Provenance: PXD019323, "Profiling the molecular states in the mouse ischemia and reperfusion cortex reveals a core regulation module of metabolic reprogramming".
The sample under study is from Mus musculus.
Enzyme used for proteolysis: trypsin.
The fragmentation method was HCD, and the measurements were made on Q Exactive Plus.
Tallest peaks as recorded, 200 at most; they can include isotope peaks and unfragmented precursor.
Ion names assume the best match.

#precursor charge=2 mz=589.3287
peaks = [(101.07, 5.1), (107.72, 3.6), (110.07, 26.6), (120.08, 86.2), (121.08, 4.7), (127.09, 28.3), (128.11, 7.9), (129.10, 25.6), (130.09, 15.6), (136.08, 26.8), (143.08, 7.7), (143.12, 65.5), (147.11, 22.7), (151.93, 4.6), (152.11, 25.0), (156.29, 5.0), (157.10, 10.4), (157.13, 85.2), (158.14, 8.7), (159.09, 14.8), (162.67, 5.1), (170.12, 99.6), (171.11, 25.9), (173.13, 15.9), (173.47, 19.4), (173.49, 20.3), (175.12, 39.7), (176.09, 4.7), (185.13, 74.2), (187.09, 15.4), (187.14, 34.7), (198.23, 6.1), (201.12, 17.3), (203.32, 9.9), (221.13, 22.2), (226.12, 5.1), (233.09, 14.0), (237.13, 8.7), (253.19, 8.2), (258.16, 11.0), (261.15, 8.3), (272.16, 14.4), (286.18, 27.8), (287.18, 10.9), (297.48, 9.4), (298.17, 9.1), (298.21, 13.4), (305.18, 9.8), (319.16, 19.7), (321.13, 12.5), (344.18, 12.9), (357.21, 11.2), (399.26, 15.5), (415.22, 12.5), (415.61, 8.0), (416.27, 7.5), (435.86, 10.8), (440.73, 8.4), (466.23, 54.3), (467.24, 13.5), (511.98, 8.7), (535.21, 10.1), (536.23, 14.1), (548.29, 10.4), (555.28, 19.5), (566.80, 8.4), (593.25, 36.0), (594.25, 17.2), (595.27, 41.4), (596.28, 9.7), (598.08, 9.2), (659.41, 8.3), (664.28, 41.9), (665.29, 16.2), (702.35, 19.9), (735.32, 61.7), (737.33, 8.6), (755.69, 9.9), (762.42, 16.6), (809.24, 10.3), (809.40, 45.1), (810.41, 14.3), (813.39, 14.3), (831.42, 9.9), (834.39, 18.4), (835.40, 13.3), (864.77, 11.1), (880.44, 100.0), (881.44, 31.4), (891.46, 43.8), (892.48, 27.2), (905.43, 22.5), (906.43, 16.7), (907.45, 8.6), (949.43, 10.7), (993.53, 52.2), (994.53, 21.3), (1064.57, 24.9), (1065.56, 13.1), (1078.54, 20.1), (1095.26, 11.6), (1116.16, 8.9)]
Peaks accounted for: 147.11 y(1); 319.16 y(3); 466.23 y(4); 595.27 y(5); 809.40 y(6); 880.44 y(7); 440.73 y(7)++; 993.53 y(8); 1064.57 y(9); 185.13 b(2); 298.21 b(3); 129.10 y(1)-H2O; 130.09 y(1)-NH3; 157.13 a(2); 399.26 IAK[hydroxyisobutyryl] internal; 120.08 imm(F); 121.08 imm(F) M+1; 158.14 a(2) M+1; 810.41 y(6) M+1; 881.44 y(7) M+1; 994.53 y(8) M+1
Sequence: LAIAK[hydroxyisobutyryl]EFGDK
Probability correct: 0.90
Formula: C54H88N12O17
Precursor error: +3.2 ppm
Intensity explained: 36%
Bond coverage: 8 of 9
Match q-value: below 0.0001
Protein's organism: Mus musculus
Residues the ladder does not order: G8-D9